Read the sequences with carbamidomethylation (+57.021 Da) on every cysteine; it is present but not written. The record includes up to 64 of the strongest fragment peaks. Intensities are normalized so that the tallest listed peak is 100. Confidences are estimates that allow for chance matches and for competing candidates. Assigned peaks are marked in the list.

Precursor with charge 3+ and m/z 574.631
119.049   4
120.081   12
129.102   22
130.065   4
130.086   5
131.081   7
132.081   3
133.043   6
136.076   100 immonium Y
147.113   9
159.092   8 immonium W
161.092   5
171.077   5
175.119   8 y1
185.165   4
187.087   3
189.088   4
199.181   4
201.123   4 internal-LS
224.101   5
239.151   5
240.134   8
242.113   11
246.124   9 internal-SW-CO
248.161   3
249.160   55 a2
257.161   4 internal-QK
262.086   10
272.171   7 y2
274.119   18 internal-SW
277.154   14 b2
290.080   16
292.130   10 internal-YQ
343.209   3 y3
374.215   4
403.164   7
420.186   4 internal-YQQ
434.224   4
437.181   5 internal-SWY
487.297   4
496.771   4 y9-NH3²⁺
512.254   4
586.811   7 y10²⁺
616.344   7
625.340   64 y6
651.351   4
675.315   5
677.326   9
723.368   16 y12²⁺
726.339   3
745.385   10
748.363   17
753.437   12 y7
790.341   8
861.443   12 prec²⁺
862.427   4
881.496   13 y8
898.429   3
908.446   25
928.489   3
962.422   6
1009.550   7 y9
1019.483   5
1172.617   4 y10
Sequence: YLSWYQQKPGQAPR [0.99]
PTMs: none; Calculated monoisotopic mass: 1720.8685 Da; Share of listed intensity explained: 57%; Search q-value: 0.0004; Species: Homo sapiens; Measured neutral mass: 1720.871 Da; Termini: one end was not made by the enzyme; Residues whose order the peaks leave open: Y1-L2, S3-W4, P9-Q11

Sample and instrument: The sample comes from Homo sapiens. Digestion of the proteins employed trypsin. The instrument in this experiment was Q Exactive HF.